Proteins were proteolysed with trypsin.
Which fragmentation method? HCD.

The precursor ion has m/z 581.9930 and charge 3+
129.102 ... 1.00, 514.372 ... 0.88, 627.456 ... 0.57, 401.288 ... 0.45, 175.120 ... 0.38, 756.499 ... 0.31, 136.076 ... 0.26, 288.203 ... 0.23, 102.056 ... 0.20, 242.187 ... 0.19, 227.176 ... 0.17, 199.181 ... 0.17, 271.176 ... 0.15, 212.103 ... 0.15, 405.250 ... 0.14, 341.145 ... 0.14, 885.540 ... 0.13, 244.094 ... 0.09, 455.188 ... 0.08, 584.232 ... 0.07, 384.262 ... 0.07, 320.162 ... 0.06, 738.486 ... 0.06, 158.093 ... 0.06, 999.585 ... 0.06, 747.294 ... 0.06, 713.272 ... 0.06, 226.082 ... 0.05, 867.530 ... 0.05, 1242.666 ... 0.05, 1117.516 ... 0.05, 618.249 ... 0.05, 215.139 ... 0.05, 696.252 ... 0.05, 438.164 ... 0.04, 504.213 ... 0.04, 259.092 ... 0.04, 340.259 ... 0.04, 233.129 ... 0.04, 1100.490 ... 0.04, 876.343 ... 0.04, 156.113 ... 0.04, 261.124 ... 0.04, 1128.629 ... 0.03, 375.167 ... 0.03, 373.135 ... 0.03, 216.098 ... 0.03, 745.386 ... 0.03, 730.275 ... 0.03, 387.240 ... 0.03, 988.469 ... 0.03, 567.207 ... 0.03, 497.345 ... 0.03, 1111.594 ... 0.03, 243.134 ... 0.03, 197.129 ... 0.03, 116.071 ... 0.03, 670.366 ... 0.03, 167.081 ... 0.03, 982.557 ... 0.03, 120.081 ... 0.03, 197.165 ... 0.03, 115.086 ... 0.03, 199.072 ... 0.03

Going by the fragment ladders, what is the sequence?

Precursor record: m/z 581.9930 | charge 3+ | neutral mass 1742.957 Da.

y fragments, read from the C-terminus, starting with one water and one proton (19.018):
y1 175.120: +156.102 = R
y2 288.203: +113.083 = L/I
y3 401.288: +113.085 = L/I
y4 514.372: +113.084 = L/I
y5 627.456: +113.084 = L/I
y6 756.499: +129.043 = E
y7 885.540: +129.041 = E
y8 999.585: +114.045 = N
y9 1128.629: +129.044 = E
y10 1242.666: +114.037 = N
What is left from the last y ion to MH+: 501.30 = a stretch that the mass alone does not identify

b series read N-terminus first; origin at a proton (1.007):
b2 242.187: +241.180 = maybe K + L/I; order not shown
b3 405.250: +163.063 = Y
b? 745.386: +340.136 = a stretch that the mass alone does not identify
b? 988.469: +243.083 = maybe D + Q, or E + N, or G + W; order not shown
b? 1117.516: +129.047 = E

Between the cleavages of b 405.250 and y 1242.666, by the precursor mass: 97.06 = P

These steps get as far as [241.180]YPNENEELLLLR, leaving the gaps open. Each L may be isoleucine.

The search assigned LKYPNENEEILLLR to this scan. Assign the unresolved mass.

241.180 Da is LK, whose residues add up to 241.179.
The peptide's calculated mass is 1742.957 Da.

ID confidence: 98%
Fragment assignments: 175.120 (y1) | 288.203 (y2) | 401.288 (y3) | 514.372 (y4) | 627.456 (y5) | 756.499 (y6) | 885.540 (y7) | 999.585 (y8) | 1128.629 (y9) | 1242.666 (y10) | 670.366 (y11++) | 242.187 (b2) | 405.250 (b3) | 745.386 (b6) | 988.469 (b8) | 1117.516 (b9) | 158.093 (y1-NH3) | 271.176 (y2-NH3) | 384.262 (y3-NH3) | 497.345 (y4-NH3) | 738.486 (y6-H2O) | 867.530 (y7-H2O) | 982.557 (y8-NH3) | 1111.594 (y9-NH3) | 387.240 (b3-H2O) | 1100.490 (b9-NH3) | 199.181 (internal IL-CO) | 212.103 (internal PN) | 215.139 (internal EI-CO) | 216.098 (internal NE-CO) | 226.082 (internal NE-H2O) | 227.176 (internal IL) | 233.129 (internal YP-CO) | 243.134 (internal EI) | 244.094 (internal NE) | 259.092 (internal EE) | 261.124 (internal YP) | 340.259 (internal ILL) | 341.145 (internal PNE) | 373.135 (internal ENE) | 375.167 (internal YPN) | 455.188 (internal PNEN) | 504.213 (internal YPNE) | 584.232 (internal PNENE) | 713.272 (internal PNENEE) | 102.056 (imm E) | 136.076 (imm Y)